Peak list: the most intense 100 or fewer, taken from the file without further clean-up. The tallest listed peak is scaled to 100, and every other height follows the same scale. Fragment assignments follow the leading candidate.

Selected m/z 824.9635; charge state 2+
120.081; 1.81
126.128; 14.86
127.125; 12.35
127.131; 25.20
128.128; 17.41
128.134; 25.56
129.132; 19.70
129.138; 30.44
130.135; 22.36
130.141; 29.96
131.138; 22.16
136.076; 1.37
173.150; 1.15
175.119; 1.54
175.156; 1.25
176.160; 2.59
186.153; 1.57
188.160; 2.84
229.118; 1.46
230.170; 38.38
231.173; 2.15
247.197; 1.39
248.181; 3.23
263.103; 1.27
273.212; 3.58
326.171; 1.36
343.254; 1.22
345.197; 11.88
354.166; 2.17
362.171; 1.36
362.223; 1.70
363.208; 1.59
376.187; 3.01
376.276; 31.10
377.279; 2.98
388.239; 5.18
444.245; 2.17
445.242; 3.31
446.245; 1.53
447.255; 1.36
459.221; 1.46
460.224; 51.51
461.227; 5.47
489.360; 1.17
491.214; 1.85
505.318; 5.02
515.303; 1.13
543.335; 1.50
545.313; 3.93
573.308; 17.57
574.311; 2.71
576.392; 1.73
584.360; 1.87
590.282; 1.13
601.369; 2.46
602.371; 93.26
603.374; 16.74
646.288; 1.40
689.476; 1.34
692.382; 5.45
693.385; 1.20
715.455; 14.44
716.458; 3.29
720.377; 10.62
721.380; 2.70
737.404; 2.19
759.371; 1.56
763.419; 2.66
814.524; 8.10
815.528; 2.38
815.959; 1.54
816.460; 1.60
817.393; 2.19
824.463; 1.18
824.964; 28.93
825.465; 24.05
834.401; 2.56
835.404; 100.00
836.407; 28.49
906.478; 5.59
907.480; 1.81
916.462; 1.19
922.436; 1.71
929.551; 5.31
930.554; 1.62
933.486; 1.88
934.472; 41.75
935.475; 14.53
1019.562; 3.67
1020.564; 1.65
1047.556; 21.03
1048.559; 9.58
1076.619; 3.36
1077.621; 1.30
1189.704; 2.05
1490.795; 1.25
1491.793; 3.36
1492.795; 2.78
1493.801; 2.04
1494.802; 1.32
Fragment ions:
120.08 → Imm-F
126.13 → reporter ion
127.13 → reporter ion
127.13 → reporter ion
128.13 → reporter ion
128.13 → reporter ion
129.13 → reporter ion
129.14 → reporter ion
130.14 → reporter ion
130.14 → reporter ion
131.14 → reporter ion
229.12 → internal DL
230.17 → cleaved tag
231.17 → cleaved tag+i
263.10 → internal FD
345.20 → b1
362.17 → internal FDV
376.19 → internal DLF
376.28 → y1
377.28 → y1+i
460.22 → b2
461.23 → b2+i
491.21 → internal DLFD
505.32 → y2
545.31 → a3
573.31 → b3
574.31 → b3+i
584.36 → y3-18
602.37 → y3
603.37 → y3+i
692.38 → a4
693.39 → a4+i
715.46 → y4
716.46 → y4+i
720.38 → b4
721.38 → b4+i
814.52 → y5
815.53 → y5+i
815.96 → precursor-18(2+)
816.46 → precursor-18(2+)+i
817.39 → b5-18
824.96 → precursor(2+)
825.47 → precursor(2+)+i
835.40 → b5
836.41 → b5+i
906.48 → a6
907.48 → a6+i
916.46 → b6-18
929.55 → y6
930.55 → y6+i
934.47 → b6
935.48 → b6+i
1019.56 → a7
1020.56 → a7+i
1047.56 → b7
1048.56 → b7+i
1076.62 → y7
1077.62 → y7+i
1189.70 → y8
What it could be:
  [TMT6plex]-DDLFDVIPEK[TMT6plex] (prob. 0.99)
Modifications: a TMT 6/10/11-plex tag on the N-terminus and a TMT 6/10/11-plex tag on K10
Formula: C70[13C]8H123N13[15N]2O23
Calculated mass: 1647.9125 Da
Precursor error: -0.1 ppm
Intensity explained: 92%
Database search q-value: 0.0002
Protein's organism: Drosophila melanogaster
Measured neutral mass: 1647.912 Da
Order taken from the database: none

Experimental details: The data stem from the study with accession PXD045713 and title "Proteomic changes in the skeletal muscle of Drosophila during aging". The origin of the sample is Drosophila melanogaster. Recorded for this sample: run type: fraction series; strain: w1118; material: thorax (skeletal muscle), male; mixed conditions: age 1 week and 8 weeks; fraction: 11. Proteolysis: trypsin. The spectra come from Orbitrap Fusion, and fragmentation was by HCD.